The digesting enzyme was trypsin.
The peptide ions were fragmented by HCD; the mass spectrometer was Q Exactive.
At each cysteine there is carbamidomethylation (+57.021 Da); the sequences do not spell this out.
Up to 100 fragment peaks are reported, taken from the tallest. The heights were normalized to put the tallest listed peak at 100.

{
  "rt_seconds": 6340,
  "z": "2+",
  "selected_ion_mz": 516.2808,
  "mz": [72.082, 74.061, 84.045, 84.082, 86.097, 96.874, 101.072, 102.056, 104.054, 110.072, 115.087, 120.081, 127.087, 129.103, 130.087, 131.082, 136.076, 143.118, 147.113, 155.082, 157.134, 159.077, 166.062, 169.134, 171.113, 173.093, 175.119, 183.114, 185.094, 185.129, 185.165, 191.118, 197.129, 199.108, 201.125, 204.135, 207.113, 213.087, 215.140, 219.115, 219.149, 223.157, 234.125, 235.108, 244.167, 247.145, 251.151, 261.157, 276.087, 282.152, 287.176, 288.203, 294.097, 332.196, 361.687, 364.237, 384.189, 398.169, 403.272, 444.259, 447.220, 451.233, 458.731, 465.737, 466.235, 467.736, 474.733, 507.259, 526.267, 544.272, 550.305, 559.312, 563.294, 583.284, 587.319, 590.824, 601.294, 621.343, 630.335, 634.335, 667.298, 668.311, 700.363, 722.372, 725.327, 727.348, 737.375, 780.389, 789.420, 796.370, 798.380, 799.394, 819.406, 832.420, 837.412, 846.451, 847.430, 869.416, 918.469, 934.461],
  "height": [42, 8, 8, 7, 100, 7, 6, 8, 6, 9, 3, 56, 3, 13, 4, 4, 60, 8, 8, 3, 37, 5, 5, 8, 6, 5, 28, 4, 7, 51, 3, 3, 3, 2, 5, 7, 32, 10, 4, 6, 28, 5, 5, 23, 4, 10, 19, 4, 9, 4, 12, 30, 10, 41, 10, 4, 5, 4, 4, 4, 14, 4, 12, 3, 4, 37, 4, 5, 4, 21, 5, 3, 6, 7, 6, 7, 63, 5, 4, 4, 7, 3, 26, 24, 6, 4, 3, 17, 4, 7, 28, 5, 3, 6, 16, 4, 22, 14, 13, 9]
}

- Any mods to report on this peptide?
  Yes, the peptide has deamidation on N7.

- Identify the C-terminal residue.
  That is lysine (K).

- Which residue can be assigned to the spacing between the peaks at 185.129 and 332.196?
  The separation is 147.067, consistent with phenylalanine (F) at residue mass 147.068.

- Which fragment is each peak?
  147.113 y1 +K, 204.135 y2 +G, 447.220 y5 +N(deam)GA, 544.272 y6 +P, 601.294 y7 +G, 847.430 y9 +FV, 918.469 y10 +A, 185.129 b2 +IA, 332.196 b3 +F, 700.363 b7, 129.103 y1-H2O, 130.087 y1-NH3, 157.134 a2, 127.087 int GP-CO, 155.082 int GP, 185.094 int PN(deam)-CO, 191.118 int AF-CO, 213.087 int PN(deam), 219.115 int AF, 219.149 int FV-CO, 247.145 int FV, 398.169 int PN(deam)GAG, 72.082 imm. V, 84.082 imm. K-NH3, 86.097 imm. L/I, 120.081 imm. F

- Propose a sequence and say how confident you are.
  IAFVGPN(deam)GAGK, 95%

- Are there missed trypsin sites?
  There are none.